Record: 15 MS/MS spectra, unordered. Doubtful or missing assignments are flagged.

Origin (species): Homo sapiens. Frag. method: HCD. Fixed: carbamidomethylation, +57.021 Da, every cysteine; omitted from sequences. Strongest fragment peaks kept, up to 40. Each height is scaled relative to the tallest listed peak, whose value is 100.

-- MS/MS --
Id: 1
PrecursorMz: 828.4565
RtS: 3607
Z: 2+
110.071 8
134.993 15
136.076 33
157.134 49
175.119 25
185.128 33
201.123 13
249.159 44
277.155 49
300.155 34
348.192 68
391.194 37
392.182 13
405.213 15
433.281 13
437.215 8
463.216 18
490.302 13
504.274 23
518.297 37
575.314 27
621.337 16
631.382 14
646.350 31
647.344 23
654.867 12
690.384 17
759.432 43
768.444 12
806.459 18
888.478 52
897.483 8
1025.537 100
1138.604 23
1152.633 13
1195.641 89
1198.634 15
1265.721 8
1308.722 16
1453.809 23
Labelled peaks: [(175.119, "y1"), (391.194, "y3"), (504.274, "y4"), (575.314, "y5"), (646.350, "y6"), (759.432, "y7"), (888.478, "y8"), (1025.537, "y9"), (1195.641, "y11"), (1308.722, "y12"), (654.867, "y12^2"), (690.384, "y13^2"), (277.155, "b2"), (348.192, "b3"), (518.297, "b5"), (631.382, "b6"), (768.444, "b7"), (897.483, "b8"), (1152.633, "b11"), (1265.721, "b12"), (249.159, "a2"), (490.302, "a5"), (157.134, "internal LA-CO"), (185.128, "internal LA"), (201.123, "internal IS"), (437.215, "internal GIHE"), (110.071, "immonium H"), (136.076, "immonium Y")]
Assignment: YLAIGIHELAAISER
Posterior probability: 99%

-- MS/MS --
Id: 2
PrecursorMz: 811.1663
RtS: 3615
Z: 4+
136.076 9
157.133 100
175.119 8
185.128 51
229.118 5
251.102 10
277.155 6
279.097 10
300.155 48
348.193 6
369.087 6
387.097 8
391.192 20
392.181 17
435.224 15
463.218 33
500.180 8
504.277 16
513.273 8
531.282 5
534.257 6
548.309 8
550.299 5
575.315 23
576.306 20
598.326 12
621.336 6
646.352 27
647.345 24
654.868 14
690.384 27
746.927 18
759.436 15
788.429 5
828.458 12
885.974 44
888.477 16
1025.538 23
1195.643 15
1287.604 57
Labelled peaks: [(175.119, "y1"), (391.192, "y3"), (504.277, "y4"), (575.315, "y5"), (646.352, "y6"), (759.436, "y7"), (888.477, "y8"), (1025.538, "y9"), (513.273, "y9^2"), (1195.643, "y11"), (598.326, "y11^2"), (654.868, "y12^2"), (690.384, "y13^2"), (746.927, "y14^2"), (828.458, "y15^2"), (885.974, "y16^2"), (300.155, "internal ALD"), (348.193, "internal YLA"), (392.181, "internal LDY"), (463.218, "internal ALDY"), (136.076, "immonium Y")]
Assignment: [Acetyl]-SGGNFHGEYPAKALDYLAIGIHELAAISER
Posterior probability: 90%

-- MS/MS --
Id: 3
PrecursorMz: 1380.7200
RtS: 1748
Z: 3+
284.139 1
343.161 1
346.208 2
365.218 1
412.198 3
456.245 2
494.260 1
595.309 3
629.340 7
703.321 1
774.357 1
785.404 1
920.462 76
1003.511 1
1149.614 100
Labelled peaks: [(365.218, "y3"), (494.260, "y4"), (595.309, "y5"), (1149.614, "y10"), (785.404, "b7-NH3"), (343.161, "internal VNE"), (456.245, "internal LVNE")]
Assignment: ENFKALVLIAFAQYLQQCPFEDHVKLVNEVTEFAK with an M+1 precursor
Posterior probability: 55%

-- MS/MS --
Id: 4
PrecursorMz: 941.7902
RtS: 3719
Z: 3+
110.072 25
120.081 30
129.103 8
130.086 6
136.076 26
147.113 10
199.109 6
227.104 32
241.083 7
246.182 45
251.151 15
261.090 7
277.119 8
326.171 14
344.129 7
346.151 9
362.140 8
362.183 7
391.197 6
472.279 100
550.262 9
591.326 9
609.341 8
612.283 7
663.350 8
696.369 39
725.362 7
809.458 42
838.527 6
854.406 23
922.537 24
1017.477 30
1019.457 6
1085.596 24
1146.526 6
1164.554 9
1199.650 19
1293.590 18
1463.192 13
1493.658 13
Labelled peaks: [(147.113, "y1"), (246.182, "y2"), (472.279, "y4"), (609.341, "y5"), (696.369, "y6"), (809.458, "y7"), (922.537, "y8"), (1085.596, "y9"), (1199.650, "y10"), (261.090, "b2"), (362.140, "b3"), (612.283, "b5"), (725.362, "b6"), (854.406, "b7"), (1017.477, "b8"), (1164.554, "b9"), (1293.590, "b10"), (1493.658, "b12"), (129.103, "y1-H2O"), (130.086, "y1-NH3"), (591.326, "y5-H2O"), (344.129, "b3-H2O"), (1146.526, "b9-H2O"), (199.109, "internal PE-CO"), (227.104, "internal PE"), (251.151, "internal LH"), (277.119, "internal FE"), (326.171, "internal PEV"), (391.197, "internal NYL"), (110.072, "immonium H"), (120.081, "immonium F"), (136.076, "immonium Y")]
Assignment: METLHLEYFEEAMNYLLSHPEVK
Posterior probability: 99%

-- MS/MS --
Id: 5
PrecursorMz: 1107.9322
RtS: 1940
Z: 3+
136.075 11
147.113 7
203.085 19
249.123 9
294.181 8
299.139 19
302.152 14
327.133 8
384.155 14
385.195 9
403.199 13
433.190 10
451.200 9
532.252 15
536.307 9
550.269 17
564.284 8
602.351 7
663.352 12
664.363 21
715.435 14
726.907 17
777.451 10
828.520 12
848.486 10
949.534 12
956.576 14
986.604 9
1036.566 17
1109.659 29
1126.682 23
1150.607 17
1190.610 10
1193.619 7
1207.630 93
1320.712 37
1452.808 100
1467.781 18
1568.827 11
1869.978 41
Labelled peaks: [(147.113, "y1"), (294.181, "y2"), (536.307, "y4"), (664.363, "y5"), (777.451, "y6"), (848.486, "y7"), (949.534, "y8"), (1036.566, "y9"), (1150.607, "y10"), (1207.630, "y11"), (1320.712, "y12"), (1467.781, "y13"), (1568.827, "y14"), (1190.610, "y11-NH3")]
Assignment: KTAVCDIPPRGLKM[Oxidation]AVTFIGNSTAIQELFK
Posterior probability: 85%

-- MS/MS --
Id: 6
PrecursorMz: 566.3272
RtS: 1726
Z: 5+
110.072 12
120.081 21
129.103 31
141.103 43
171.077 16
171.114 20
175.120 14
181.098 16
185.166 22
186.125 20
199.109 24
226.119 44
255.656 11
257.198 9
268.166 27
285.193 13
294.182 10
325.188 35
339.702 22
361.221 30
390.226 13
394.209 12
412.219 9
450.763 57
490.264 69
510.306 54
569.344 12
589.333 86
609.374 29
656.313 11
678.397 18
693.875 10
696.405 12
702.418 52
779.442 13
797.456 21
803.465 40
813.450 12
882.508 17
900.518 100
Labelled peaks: [(175.120, "y1"), (361.221, "y3"), (490.264, "y4"), (589.333, "y5"), (702.418, "y6"), (803.465, "y7"), (900.518, "y8"), (450.763, "y8^2"), (882.508, "y8-H2O"), (779.442, "b7-NH3"), (390.226, "b7-NH3^2"), (171.114, "internal TP-CO"), (181.098, "internal TP-H2O"), (199.109, "internal TP"), (226.119, "internal PQ"), (257.198, "internal KK"), (325.188, "internal VPQ"), (412.219, "internal PQVS")]
Assignment: QN[Deamidated]ALLVRYTKKVPQVSTPTLVEVSR
Posterior probability: 55%
Competing matches: QNALLVRYTKKVPQ[Deamidated]VSTPTLVEVSR (prob. 25%)

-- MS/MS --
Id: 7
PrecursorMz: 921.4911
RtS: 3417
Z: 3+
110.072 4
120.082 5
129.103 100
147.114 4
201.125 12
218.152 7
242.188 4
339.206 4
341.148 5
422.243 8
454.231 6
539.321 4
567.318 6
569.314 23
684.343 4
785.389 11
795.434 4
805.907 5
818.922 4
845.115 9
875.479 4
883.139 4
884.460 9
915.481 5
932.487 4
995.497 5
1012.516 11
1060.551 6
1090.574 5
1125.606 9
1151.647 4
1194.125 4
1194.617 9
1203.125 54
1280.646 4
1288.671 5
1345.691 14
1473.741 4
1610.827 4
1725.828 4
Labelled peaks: [(147.114, "y1"), (218.152, "y2"), (422.243, "y4"), (569.314, "y5"), (684.343, "y6"), (785.389, "y7"), (884.460, "y8"), (1012.516, "y9"), (1125.606, "y10"), (1288.671, "y11"), (1345.691, "y12"), (1473.741, "y13"), (1610.827, "y14"), (805.907, "y14^2"), (1725.828, "y15"), (1203.125, "y21^2"), (845.115, "y22^3"), (1151.647, "b10"), (818.922, "b14^2"), (875.479, "b15^2"), (129.103, "y1-H2O"), (995.497, "y9-NH3"), (1194.125, "y21-H2O^2"), (1194.617, "y21-NH3^2"), (339.206, "b3-H2O"), (567.318, "b10-H2O^2"), (201.125, "a2"), (915.481, "precursor-NH3^3"), (242.188, "internal LK"), (341.148, "internal PEN"), (454.231, "internal PENL"), (110.072, "immonium H"), (120.082, "immonium F")]
Assignment: DLKPENLLIDHQGYIQVTDFGFAK with an M+1 precursor
Posterior probability: 90%

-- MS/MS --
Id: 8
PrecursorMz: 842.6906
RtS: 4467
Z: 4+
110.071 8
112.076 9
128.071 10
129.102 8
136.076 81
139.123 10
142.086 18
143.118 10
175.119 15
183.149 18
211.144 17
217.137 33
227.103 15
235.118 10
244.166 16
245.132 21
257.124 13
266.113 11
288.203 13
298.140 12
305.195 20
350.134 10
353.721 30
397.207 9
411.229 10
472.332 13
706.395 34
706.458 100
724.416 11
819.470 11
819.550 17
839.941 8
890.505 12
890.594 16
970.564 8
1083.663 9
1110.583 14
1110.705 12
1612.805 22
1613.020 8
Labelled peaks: [(175.119, "y1"), (288.203, "y2"), (305.195, "y5^2"), (353.721, "y6^2"), (350.134, "internal YEG"), (110.071, "immonium H"), (136.076, "immonium Y")]
Assignment: RTTGIVM[Oxidation]DSGDGVTHIVPIYEGYALPHAILR
Posterior probability: 60%

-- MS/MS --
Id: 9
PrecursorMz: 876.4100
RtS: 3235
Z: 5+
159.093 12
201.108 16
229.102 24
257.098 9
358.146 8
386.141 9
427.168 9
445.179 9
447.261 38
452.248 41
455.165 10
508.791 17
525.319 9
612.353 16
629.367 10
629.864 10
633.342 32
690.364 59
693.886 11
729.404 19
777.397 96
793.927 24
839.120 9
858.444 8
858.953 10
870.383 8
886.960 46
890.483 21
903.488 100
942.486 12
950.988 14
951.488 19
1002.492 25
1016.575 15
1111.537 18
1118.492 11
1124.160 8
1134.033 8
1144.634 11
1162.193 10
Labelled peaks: [(525.319, "y5"), (612.353, "y6"), (903.488, "y9"), (452.248, "y9^2"), (1016.575, "y10"), (508.791, "y10^2"), (1144.634, "y11"), (629.367, "y12^2"), (693.886, "y13^2"), (729.404, "y14^2"), (793.927, "y15^2"), (858.444, "y16^2"), (886.960, "y17^2"), (950.988, "y18^2"), (159.093, "immonium W"), (629.864, "y12^2 isotope"), (858.953, "y16^2 isotope"), (951.488, "y18^2 isotope")]
Assignment: [Carbamyl]-PWREETWGELIEKCLESMCQGEEAELQLPGHSGPPVR
Posterior probability: 90%

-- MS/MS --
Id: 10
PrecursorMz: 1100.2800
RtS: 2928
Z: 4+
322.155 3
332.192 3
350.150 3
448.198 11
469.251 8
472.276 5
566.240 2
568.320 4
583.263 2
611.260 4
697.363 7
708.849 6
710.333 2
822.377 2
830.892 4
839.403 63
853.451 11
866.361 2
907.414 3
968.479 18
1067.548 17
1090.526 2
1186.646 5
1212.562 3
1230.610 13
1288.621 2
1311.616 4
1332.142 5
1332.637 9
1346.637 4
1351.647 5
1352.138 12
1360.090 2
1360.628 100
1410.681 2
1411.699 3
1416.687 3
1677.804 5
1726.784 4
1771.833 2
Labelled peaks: [(332.192, "y3"), (469.251, "y4"), (568.320, "y5"), (697.363, "y6"), (853.451, "y8"), (968.479, "y9"), (1067.548, "y10"), (1230.610, "y11"), (1416.687, "y12"), (708.849, "y12^2"), (1677.804, "y14"), (839.403, "y14^2"), (830.892, "y14-NH3^2"), (322.155, "internal WY-CO"), (350.150, "internal WY"), (448.198, "internal FNW"), (611.260, "internal FNWY")]
Assignment: LMISRTPEVTCVVVDVSHEDPEVQFNWYVDGVEVHNAK
Posterior probability: 90%

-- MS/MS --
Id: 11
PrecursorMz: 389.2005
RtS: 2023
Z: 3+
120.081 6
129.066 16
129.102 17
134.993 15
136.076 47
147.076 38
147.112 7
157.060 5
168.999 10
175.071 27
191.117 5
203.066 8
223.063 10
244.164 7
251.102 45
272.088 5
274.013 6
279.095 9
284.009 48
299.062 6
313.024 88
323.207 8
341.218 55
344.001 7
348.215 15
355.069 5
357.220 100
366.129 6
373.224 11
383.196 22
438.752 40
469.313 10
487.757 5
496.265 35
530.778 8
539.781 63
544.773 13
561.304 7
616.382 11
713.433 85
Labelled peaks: [(147.112, "y1"), (244.164, "y2"), (341.218, "y3"), (469.313, "y4"), (616.382, "y5"), (713.433, "y6"), (357.220, "y6^2"), (438.752, "y7^2"), (496.265, "y8^2"), (539.781, "y9^2"), (175.071, "b2"), (129.102, "y1-H2O"), (323.207, "y3-H2O"), (487.757, "y8-NH3^2"), (530.778, "y9-H2O^2"), (157.060, "b2-H2O"), (272.088, "b3-H2O"), (147.076, "a2"), (383.196, "precursor-H2O^3"), (203.066, "internal SD"), (251.102, "internal DY-CO"), (279.095, "internal DY"), (366.129, "internal SDY"), (373.224, "internal PFK"), (120.081, "immonium F"), (136.076, "immonium Y")]
Assignment: SSDYPFKPPK
Posterior probability: 99%

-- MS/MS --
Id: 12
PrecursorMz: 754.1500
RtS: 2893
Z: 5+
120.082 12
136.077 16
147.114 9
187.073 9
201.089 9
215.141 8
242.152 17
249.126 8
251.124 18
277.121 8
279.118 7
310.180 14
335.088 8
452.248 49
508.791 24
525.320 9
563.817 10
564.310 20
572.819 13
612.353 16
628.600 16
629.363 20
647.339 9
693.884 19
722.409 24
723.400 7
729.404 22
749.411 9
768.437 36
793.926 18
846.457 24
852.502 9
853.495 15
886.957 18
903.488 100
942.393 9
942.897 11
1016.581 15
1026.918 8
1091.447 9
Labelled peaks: [(525.320, "y5"), (612.353, "y6"), (749.411, "y7"), (903.488, "y9"), (452.248, "y9^2"), (1016.581, "y10"), (508.791, "y10^2"), (572.819, "y11^2"), (629.363, "y12^2"), (693.884, "y13^2"), (729.404, "y14^2"), (793.926, "y15^2"), (886.957, "y17^2"), (563.817, "y11-H2O^2"), (564.310, "y11-NH3^2"), (187.073, "internal GE"), (201.089, "internal EA"), (242.152, "internal LQ")]
Assignment: ETWGELIEKCLESMCQGEEAELQLPGHSGPPVR
Posterior probability: 90%

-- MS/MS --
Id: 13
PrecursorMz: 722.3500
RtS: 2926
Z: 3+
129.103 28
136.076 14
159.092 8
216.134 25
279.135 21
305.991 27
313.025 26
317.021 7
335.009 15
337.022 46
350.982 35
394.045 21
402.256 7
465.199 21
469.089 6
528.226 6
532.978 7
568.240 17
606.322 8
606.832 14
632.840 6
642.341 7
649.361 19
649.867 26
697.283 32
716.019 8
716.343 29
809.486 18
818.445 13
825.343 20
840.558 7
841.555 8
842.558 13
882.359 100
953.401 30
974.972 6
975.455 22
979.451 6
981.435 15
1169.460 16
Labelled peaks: [(568.240, "y4"), (697.283, "y5"), (825.343, "y6"), (882.359, "y7"), (953.401, "y8"), (1169.460, "y10"), (974.972, "y17^2"), (216.134, "b2"), (809.486, "b8"), (606.322, "b11^2"), (632.840, "b12-H2O^2"), (716.019, "precursor-H2O^3"), (716.343, "precursor-NH3^3"), (136.076, "immonium Y"), (159.092, "immonium W")]
Assignment: SKPVNLGLWDTAGQEDYDR with an M+1 precursor
Posterior probability: 90%

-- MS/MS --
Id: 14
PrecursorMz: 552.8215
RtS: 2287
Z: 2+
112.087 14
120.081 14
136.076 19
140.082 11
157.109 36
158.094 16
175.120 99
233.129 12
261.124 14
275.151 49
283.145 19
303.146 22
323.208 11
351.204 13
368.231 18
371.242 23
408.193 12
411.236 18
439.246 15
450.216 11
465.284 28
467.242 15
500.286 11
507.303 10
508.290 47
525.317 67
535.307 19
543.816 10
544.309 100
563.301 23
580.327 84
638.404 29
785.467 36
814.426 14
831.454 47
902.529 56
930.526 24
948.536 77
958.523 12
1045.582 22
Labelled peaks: [(175.120, "y1"), (525.317, "y5"), (638.404, "y6"), (785.467, "y7"), (948.536, "y8"), (467.242, "b3"), (580.327, "b4"), (831.454, "b7"), (930.526, "b8"), (157.109, "y1-H2O"), (158.094, "y1-NH3"), (411.236, "y4-NH3"), (508.290, "y5-NH3"), (303.146, "b2-NH3"), (450.216, "b3-NH3"), (563.301, "b4-NH3"), (814.426, "b7-NH3"), (439.246, "a3"), (902.529, "a8"), (543.816, "precursor-H2O^2"), (544.309, "precursor-NH3^2"), (351.204, "internal PPGV"), (112.087, "immonium R-NH3"), (120.081, "immonium F"), (136.076, "immonium Y")]
Assignment: RYFLPPGVR
Posterior probability: 99%

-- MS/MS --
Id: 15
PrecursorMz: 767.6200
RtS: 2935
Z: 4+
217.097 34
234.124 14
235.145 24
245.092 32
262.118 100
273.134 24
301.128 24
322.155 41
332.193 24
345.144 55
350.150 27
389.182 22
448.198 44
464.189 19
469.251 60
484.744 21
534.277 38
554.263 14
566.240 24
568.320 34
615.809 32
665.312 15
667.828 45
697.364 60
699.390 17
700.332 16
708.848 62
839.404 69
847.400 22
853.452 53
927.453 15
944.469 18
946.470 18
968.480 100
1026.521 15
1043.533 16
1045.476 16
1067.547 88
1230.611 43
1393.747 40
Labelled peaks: [(332.193, "y3"), (469.251, "y4"), (568.320, "y5"), (697.364, "y6"), (853.452, "y8"), (968.480, "y9"), (484.744, "y9^2"), (1067.547, "y10"), (534.277, "y10^2"), (1230.611, "y11"), (615.809, "y11^2"), (708.848, "y12^2"), (700.332, "y12-NH3^2"), (322.155, "internal WY-CO"), (350.150, "internal WY")]
Assignment: [Acetyl]-VVDVSHEDPEVQFKWYVDGVEVHNAK
Posterior probability: 90%